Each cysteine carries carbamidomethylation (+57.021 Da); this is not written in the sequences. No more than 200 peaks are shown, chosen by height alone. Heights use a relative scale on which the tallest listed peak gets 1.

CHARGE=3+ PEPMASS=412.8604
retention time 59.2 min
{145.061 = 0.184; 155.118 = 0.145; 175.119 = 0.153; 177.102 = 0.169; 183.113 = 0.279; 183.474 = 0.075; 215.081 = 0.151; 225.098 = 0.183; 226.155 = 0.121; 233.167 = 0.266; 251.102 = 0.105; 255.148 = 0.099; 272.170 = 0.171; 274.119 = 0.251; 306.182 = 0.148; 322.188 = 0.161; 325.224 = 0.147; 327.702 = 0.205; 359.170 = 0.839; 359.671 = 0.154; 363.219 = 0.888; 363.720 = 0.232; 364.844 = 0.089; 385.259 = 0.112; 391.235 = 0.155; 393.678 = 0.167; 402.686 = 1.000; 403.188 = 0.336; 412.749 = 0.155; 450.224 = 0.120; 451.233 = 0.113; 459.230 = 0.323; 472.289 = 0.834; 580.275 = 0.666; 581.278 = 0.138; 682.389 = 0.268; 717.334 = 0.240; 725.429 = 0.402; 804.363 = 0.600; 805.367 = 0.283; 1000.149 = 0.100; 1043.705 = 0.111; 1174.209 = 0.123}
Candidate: DGFISHEEFR
How sure: 99%
Chemical formula: C55H77N15O18
Calculated monoisotopic mass: 1235.5571 Da
Share of listed intensity explained: 49%
From protein: peptidylprolyl isomerase (BV898_11431, A0A1W0WGK5)
Protein positions: 195-204
Protein's organism: Hypsibius exemplaris
Precursor neutral mass: 1235.559 Da
Assigned peaks: 402.686 [y6(2+)]; 359.170 [y5(2+)]; 580.275 [y4]; 804.363 [y6]; 403.188 [y6(2+) isotope]; 459.230 [y7(2+)]; 805.367 [y6 isotope]; 717.334 [y5]; 145.061 [a2]; 225.098 [SH internal]; 393.678 [b7(2+)]; 322.188 [y2]; 359.671 [y5(2+) isotope]; 175.119 [y1]; 581.278 [y4 isotope]; 450.224 [y7-H2O(2+)]; 451.233 [y3]

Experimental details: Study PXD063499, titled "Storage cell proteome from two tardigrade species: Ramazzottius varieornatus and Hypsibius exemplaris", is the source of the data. Organisms in this study: Ramazzottius varieornatus and Hypsibius exemplaris. The sample: material: storage cells; treatment: starved 48 h. The enzyme used for digestion was trypsin. MS/MS on Orbitrap Exploris 480, fragmentation by HCD.